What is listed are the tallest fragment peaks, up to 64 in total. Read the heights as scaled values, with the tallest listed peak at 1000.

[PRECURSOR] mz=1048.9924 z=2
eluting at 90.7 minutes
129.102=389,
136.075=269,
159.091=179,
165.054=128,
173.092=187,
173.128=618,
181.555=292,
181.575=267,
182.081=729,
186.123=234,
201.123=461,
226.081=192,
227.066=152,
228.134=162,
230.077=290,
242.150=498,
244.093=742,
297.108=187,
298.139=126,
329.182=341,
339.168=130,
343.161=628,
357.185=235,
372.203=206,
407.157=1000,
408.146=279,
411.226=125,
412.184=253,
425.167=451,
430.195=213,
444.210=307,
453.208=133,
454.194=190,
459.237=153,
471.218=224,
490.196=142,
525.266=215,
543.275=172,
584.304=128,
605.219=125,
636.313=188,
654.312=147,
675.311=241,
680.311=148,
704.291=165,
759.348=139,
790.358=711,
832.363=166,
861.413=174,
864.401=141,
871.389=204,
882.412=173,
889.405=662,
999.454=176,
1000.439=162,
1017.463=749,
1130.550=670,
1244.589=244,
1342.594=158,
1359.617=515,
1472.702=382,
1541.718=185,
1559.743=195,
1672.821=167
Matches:
1. GKWSTDDVQINDISLQDY - confident, 99%
Modifications: none
Elemental formula: C91H137N23O34
Matched intensity: 70%
Bond coverage: 14 of 17
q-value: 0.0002
Protein: Small ribosomal subunit protein uS7 (RPS5, P46782)
Residues: 21-38
Organism: Homo sapiens
Order taken from the database: G1-K2, T5-D6, D7-V8
Peak annotations: {"y(1)": 182.081, "y(2)": 297.108, "y(3)": 425.167, "b(2)": 186.123, "b(3)": 372.203, "b(4)": 459.237, "b(6)": 675.311, "b(8)": 889.405, "b(9)": 1017.463, "b(10)": 1130.550, "b(11)": 1244.589, "b(12)": 1359.617, "b(12)++": 680.311, "b(13)": 1472.702, "b(14)": 1559.743, "b(15)": 1672.821, "y(3)-H2O": 407.157, "b(8)-H2O": 871.389, "b(9)-H2O": 999.454, "b(9)-NH3": 1000.439, "b(12)-NH3": 1342.594, "b(14)-H2O": 1541.718, "a(8)": 861.413, "internal IS-CO": 173.128, "internal IS": 201.123, "internal VQ": 228.134, "internal ND": 230.077, "internal QI": 242.150, "internal QD": 244.093, "internal SLQ": 329.182, "internal DVQ": 343.161, "internal NDIS": 430.195, "internal SLQD": 444.210, "internal QIND": 471.218, "internal WSTD": 490.196, "Imm-Y": 136.075, "Imm-W": 159.091}

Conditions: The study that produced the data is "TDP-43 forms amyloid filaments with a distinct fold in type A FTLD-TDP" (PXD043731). The sample derives from Homo sapiens. Proteins were cut into peptides with chymotrypsin. MS/MS on Orbitrap Eclipse, fragmentation by HCD.